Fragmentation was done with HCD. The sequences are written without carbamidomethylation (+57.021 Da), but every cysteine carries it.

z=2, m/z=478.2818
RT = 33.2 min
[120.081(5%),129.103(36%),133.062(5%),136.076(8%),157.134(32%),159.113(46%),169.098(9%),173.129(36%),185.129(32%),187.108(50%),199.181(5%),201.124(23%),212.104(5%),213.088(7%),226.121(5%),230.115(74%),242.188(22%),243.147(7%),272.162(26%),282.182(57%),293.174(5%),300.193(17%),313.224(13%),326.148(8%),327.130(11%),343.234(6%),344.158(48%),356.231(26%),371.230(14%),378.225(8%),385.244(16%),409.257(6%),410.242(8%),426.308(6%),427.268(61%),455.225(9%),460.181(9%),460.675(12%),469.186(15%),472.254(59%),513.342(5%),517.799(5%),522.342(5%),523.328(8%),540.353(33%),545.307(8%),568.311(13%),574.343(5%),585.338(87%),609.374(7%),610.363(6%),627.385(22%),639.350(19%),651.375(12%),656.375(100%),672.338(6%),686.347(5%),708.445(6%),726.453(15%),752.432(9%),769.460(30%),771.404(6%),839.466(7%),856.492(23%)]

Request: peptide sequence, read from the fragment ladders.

Charge 2+ and m/z 478.2818 put the neutral mass of the precursor at 954.549 Da.

y series, read from the C-terminus, starting from water plus a proton (19.018):
y1 133.062: +114.044 = N
y2 230.115: +97.053 = P
y3 344.158: +114.043 = N
y4 472.254: +128.096 = K
y5 585.338: +113.084 = L/I
y6 656.375: +71.037 = A
y7 769.460: +113.085 = L/I
y8 856.492: +87.032 = S
What remains between the final y ion and the whole peptide (MH+)? 99.06 = V

Here is the b series, read from the N-terminus and starting from a proton (1.007):
b2 187.108: +186.101 = possibly S + V (order not shown)
b3 300.193: +113.085 = L/I
b4 371.230: +71.037 = A
b 726.453: +355.223 = a gap of unknown composition
From the end of the b ladder to the whole peptide (MH+, less water): 211.09 = possibly N + P (order not shown)

Match: VSLALKNPN, calculated mass 954.550 Da. Note that the steps do not separate L from I.

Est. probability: 0.99
Ion assignments: y1 133.06 | int. LA-CO 157.13 | a2 159.11 | b2-H2O 169.10 | int. SL-CO 173.13 | int. LA 185.13 | b2 187.11 | int. SL 201.12 | y2-H2O 212.10 | y2-NH3 213.09 | y2 230.12 | int. LK 242.19 | int. KN 243.15 | int. SLA 272.16 | b3-H2O 282.18 | y5 2+ 293.17 | b3 300.19 | int. ALK 313.22 | y3-H2O 326.15 | y3-NH3 327.13 | a4 343.23 | y3 344.16 | int. LKN 356.23 | b4 371.23 | int. SLAL 385.24 | int. LALK 426.31 | int. ALKN 427.27 | y4-NH3 455.23 | y4 472.25 | y5-NH3 568.31 | y5 585.34 | y6-NH3 639.35 | y6 656.38 | b7-H2O 708.45 | b7 726.45 | y7-NH3 752.43 | y7 769.46 | y8-NH3 839.47 | y8 856.49